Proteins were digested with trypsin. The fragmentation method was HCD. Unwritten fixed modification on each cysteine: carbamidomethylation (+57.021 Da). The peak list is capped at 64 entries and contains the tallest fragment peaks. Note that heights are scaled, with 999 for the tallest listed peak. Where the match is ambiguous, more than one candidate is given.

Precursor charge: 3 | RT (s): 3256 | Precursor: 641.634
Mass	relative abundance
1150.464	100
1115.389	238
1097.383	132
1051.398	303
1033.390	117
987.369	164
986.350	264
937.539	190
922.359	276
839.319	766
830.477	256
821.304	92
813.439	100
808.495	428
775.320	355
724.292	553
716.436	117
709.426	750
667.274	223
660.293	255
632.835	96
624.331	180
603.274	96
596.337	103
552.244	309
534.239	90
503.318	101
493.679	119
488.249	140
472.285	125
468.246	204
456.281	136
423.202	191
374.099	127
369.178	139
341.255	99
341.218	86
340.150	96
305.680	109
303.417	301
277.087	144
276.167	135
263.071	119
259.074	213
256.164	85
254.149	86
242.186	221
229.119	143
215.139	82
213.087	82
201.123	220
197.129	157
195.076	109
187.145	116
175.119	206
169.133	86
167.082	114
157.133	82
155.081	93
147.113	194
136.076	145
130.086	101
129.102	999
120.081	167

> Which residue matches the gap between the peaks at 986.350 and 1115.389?
The gap comes to 129.039. The residue that fits is glutamate (E), residue mass 129.043.

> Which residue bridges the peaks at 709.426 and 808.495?
Gap: 99.069 | Match: valine (V) | Residue mass: 99.068

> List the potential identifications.
#1 IKVDGPVVEM(+15.99)DGDEM(+15.99)TR, probability 99%

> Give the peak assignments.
{"y7+": 839.319, "b7+": 709.426, "y6+": 724.292, "b8+": 808.495, "y7-CH4SO+": 775.320, "y4+": 552.244, "y9-CH4SO+": 1051.398, "y8-CH4SO+": 922.359, "y8+": 986.350, "y6-CH4SO+": 660.293, "y9+": 1115.389, "y5+": 667.274, "b2+": 242.186, "int. VE-CO": 201.123, "int. EM(+15.99)-H2O": 259.074, "y1+": 175.119, "y3+": 423.202, "b9+": 937.539, "int. PV": 197.129, "int. EM(+15.99)": 277.087, "int. VE": 229.119, "y4-CH4SO+": 488.249, "int. VDGP": 369.178, "b4+": 456.281, "y2+": 276.167, "y9-H2O+": 1097.383, "int. M(+15.99)D": 263.071, "y8++": 493.679, "b6++": 305.680, "y10-CH4SO+": 1150.464, "b3+": 341.255, "y5-CH4SO+": 603.274, "int. GP": 155.081, "y7-H2O+": 821.304, "y4-H2O+": 534.239, "int. GPV": 254.149, "int. PV-CO": 169.133}

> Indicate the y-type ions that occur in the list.
y1, y2, y3, y4, y5, y6, y7, y8 and y9.

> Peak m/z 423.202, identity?
m/z 423.202 = y3+; the last 3 residues (MTR), charge 1+.